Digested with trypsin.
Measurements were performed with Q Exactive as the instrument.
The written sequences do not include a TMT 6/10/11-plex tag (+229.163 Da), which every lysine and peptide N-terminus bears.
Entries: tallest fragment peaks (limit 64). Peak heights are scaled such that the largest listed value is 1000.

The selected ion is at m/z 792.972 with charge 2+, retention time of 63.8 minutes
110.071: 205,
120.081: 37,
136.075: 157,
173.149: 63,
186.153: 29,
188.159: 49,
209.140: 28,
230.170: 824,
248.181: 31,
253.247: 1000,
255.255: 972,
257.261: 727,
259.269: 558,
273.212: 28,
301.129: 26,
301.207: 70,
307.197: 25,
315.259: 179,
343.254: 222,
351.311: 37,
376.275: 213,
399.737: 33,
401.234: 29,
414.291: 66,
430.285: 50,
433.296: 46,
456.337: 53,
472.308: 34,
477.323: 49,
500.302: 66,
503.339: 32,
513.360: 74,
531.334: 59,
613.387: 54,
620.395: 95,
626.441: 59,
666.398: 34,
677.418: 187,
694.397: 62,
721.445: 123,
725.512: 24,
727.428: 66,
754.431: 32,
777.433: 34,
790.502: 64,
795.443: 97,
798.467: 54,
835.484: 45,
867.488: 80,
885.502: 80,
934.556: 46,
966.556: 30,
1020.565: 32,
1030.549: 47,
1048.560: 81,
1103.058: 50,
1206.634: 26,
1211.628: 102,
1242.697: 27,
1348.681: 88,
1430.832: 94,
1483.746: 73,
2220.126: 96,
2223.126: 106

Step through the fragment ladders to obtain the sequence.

For the precursor at m/z 792.972 in charge state 2+, the neutral mass is 1583.929 Da.

With water plus a proton (19.018) as the starting point, the y ladder from the C-terminus reads:
y1 376.275: +357.257 = K(+229.16)
y3 620.395: +244.120 = a mass that would fit F + P, or L/I + M
y4 677.418: +57.023 = G
y5 790.502: +113.084 = L/I
y ion 1242.697: +452.195 = a gap that this step does not resolve
Spacing between the final y ion and MH+: 342.24 = L/I with the terminal +229.16

b-ion series, N-terminus onward, starting at 1.007 (a proton):
b1 343.254: +342.247 = L/I with the terminal +229.16
b2 430.285: +87.031 = S
b3 531.334: +101.049 = T
b4 694.397: +163.063 = Y
b5 795.443: +101.046 = T

From these steps alone: LSTYTLG[gap 244.120]K. Read L as L or I.

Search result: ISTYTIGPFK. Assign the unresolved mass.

244.120 = PF (calculated 244.121)
Peptide mass: 1583.933 Da (calculated).

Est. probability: 99%
Peak assignments: 376.275 is y1, 620.395 is y3, 677.418 is y4, 790.502 is y5, 1242.697 is y9, 343.254 is b1, 430.285 is b2, 531.334 is b3, 694.397 is b4, 795.443 is b5, 777.433 is b5-H2O, 315.259 is a1, 503.339 is a3, 666.398 is a4, 120.081 is F immonium, 136.075 is Y immonium, 230.170 is intact tag